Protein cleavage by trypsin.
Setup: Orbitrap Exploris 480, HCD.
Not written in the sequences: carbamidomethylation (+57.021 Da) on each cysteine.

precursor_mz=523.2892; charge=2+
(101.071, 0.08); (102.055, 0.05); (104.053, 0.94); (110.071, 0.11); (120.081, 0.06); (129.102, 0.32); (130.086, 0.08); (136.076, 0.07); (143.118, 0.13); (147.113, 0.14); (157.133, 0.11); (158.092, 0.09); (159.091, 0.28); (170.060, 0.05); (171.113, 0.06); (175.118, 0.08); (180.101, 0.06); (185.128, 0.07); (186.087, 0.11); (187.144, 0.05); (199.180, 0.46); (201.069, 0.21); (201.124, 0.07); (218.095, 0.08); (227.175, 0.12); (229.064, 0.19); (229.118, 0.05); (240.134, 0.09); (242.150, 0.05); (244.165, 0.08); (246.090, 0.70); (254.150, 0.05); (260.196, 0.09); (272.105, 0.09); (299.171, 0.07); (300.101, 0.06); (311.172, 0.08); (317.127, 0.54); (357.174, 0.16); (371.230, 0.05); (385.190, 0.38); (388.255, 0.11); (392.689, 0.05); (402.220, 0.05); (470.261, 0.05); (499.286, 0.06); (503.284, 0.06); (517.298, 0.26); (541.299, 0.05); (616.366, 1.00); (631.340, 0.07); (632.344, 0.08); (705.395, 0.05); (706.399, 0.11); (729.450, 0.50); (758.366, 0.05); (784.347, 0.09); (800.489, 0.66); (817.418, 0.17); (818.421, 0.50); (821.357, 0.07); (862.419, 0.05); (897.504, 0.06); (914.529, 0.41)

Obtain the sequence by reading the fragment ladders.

With m/z 523.2892 and charge 2+, the precursor has a neutral mass of 1044.564 Da.

y ladder, read from the C-terminal end, beginning with water plus a proton (19.018):
y1 147.113: +128.095 = K
y2 260.196: +113.083 = L/I
y3 388.255: +128.059 = Q
y4 517.298: +129.043 = E
y5 616.366: +99.068 = V
y6 729.450: +113.084 = L/I
y7 800.489: +71.039 = A
y8 914.529: +114.040 = N
Taking the last y ion from MH+ leaves 131.04 = M

b series (read from the N-terminus; start 1.007, a proton):
b2 246.090: +245.083 = perhaps M + N (order unknown)
b3 317.127: +71.037 = A

Peptide matched to the spectrum: MNAIVEQLK, computed mass 1044.564 Da. The steps do not tell L from I, so the letters chosen there are not shown by the ladders.

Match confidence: very high
Assigned peaks: y5 = 616.366 | imm M = 104.053 | b2 = 246.090 | y7 = 800.489 | b3 = 317.127 | y6 = 729.450 | y8 = 914.529 | y1-H2O = 129.102 | y4 = 517.298 | b2-NH3 = 229.064 | internal-VEQ = 357.174 | y1 = 147.113 | internal-AI-CO = 157.133 | y3 = 388.255 | internal-NA = 186.087 | y2 = 260.196 | internal-NA-CO = 158.092 | imm Q = 101.071 | y1-NH3 = 130.086 | a2 = 218.095 | internal-VE-CO = 201.124 | internal-NAI = 299.171 | internal-AI = 185.128 | y8-NH3 = 897.504 | y4-H2O = 499.286 | b3-NH3 = 300.101 | internal-IVEQ = 470.261 | y3-NH3 = 371.230 | imm E = 102.055 | internal-VE = 229.118 | internal-QL = 242.150